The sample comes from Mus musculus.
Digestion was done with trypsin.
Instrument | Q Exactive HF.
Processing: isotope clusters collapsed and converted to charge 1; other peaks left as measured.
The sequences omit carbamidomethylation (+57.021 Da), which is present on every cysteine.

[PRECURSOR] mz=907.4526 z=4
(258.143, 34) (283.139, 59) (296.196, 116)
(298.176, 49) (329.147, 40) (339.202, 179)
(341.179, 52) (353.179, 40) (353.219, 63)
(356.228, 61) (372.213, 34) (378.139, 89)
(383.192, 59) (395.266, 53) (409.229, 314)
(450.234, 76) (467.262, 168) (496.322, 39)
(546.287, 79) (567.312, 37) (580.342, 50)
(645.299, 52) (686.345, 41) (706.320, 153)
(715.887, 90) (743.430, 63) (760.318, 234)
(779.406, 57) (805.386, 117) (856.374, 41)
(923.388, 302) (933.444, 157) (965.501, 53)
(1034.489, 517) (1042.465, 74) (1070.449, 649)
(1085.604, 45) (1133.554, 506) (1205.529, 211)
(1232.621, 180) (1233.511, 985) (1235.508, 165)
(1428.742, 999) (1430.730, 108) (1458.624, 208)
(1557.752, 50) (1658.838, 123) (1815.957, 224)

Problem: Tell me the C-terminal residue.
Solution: Arginine, symbol R.

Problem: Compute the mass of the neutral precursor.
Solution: By the relation M = (m/z − 1.00728) × 4, M is 3625.781 Da.

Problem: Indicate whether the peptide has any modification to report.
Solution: Reportable modification: yes; cyclisation to pyroglutamate on the N-terminus.

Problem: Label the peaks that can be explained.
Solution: 258.143 (internal GVT), 296.196 (internal PVV), 339.202 (internal PQL), 378.139 (b3), 383.192 (internal PGLD), 395.266 (internal PVVV), 409.229 (y3), 467.262 (internal PQLQ), 546.287 (y4), 580.342 (internal PQLQL), 645.299 (b6), 706.320 (y5), 760.318 (b7), 779.406 (y13++), 805.386 (y6), 923.388 (b8), 933.444 (y7), 1034.489 (y8), 1042.465 (a9), 1070.449 (b9), 1133.554 (y9), 1232.621 (y10), 1233.511 (b10), 1428.742 (y12), 1458.624 (b12), 1658.838 (y14)

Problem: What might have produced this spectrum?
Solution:
#1 (-17.03)-QEHPGLDYFYPQLQLGVTEPVVVTQVCHPHR (confident)

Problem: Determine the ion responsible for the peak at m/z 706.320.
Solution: m/z 706.320: y5, the last 5 residues (CHPHR), charge 1+.

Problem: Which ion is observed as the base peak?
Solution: Peak m/z 1428.742 -> y12: the last 12 residues (PVVVTQVCHPHR), charge 1+.